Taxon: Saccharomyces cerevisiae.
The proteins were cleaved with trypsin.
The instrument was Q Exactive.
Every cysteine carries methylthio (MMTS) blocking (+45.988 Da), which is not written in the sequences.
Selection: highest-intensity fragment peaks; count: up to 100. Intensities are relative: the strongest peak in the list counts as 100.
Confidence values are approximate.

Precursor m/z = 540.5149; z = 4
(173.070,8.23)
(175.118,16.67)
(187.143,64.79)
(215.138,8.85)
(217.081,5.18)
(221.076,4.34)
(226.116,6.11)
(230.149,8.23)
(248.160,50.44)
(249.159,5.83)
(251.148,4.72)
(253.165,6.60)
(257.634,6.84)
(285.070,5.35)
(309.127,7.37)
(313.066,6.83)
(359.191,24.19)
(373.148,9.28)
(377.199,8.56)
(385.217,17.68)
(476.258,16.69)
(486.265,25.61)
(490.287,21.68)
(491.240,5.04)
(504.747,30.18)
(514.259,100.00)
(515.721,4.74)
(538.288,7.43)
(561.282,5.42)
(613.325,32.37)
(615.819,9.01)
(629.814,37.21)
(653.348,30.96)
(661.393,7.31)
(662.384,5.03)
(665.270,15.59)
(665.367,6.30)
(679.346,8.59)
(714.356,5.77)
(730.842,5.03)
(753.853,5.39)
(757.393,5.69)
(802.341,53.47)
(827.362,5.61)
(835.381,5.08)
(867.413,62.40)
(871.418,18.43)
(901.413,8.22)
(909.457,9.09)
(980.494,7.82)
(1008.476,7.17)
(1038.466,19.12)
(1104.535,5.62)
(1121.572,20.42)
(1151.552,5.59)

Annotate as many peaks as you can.
* 230.15 = y2-H2O+
* 248.16 = y2+
* 251.15 = int HL
* 253.17 = b2-NH3+
* 257.63 = b4++
* 285.07 = int CY-CO
* 309.13 = int GNH
* 313.07 = int CY
* 359.19 = y3-H2O+
* 377.20 = y3+
* 385.22 = b3+
* 486.27 = a4+
* 490.29 = y4+
* 504.75 = b9++
* 514.26 = b4+
* 561.28 = b10++
* 613.33 = b5+
* 629.81 = b11++
* 653.35 = y5+
* 679.35 = b12++
* 753.85 = b13++
* 757.39 = b7+
* 802.34 = y6+
* 835.38 = b14++
* 871.42 = b8+
* 901.41 = y7+
* 1008.48 = b9+
* 1038.47 = y8+
* 1104.54 = b10-NH3+
* 1121.57 = b10+
* 1151.55 = y9+

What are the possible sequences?
LRDEVSGNHLHVCYIETK
Confidence: secure
Competing matches: nothing close

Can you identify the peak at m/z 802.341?
m/z 802.341 is due to y6+, that is, the last 6 residues (CYIETK), charge 1+.

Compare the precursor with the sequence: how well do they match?
Taking 540.5148 as the calculated m/z, the error equals +0.3 ppm.